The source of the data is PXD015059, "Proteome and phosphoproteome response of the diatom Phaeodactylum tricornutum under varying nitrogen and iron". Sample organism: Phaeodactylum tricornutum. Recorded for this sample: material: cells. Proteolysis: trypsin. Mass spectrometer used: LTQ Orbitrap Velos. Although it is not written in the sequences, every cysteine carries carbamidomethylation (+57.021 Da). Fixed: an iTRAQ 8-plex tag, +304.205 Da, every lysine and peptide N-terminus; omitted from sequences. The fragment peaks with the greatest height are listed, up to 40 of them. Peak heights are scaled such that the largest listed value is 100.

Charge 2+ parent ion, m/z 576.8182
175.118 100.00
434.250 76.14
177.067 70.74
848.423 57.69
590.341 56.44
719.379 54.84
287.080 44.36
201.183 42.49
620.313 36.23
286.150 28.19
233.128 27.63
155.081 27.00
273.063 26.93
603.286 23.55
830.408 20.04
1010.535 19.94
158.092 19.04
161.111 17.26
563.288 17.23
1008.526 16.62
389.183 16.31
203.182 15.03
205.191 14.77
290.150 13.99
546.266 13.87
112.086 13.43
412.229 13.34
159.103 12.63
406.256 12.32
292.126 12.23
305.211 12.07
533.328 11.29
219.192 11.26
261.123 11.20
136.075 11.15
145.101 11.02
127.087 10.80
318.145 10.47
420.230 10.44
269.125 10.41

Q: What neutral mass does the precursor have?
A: By the relation M = (m/z − 1.00728) × 2, M is 1151.622 Da.

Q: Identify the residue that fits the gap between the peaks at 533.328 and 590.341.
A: With a residue mass of 57.021, glycine (G) matches the gap of 57.013.

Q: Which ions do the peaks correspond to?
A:
- y1 +R, 175.118
- y4 +PYQ, 563.288
- y5 +G, 620.313
- y6 +V, 719.379
- b1 +E, 434.250
- b2 +V, 533.328
- b3 +G, 590.341
- y1-17, 158.092
- y2-17, 286.150
- y4-17, 546.266
- y5-17, 603.286
- a1, 406.256
- int(GP-28), 127.087
- int(GP), 155.081
- int(PY-28), 233.128
- int(PY), 261.123
- int(YQ), 292.126
- int(GPY), 318.145
- immonium R-17, 112.086
- immonium Y, 136.075
- whole tag, 305.211

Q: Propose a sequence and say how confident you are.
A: EVGPYQR
Est. probability: 0.95

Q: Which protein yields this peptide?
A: 2-dehydro-3-deoxy-phosphogluconate aldolase (PTTT1_LOCUS46419, A0A8J9XBQ2), residues 246 to 252.

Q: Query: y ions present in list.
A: y1, y4, y5 and y6.

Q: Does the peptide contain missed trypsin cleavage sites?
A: No, none.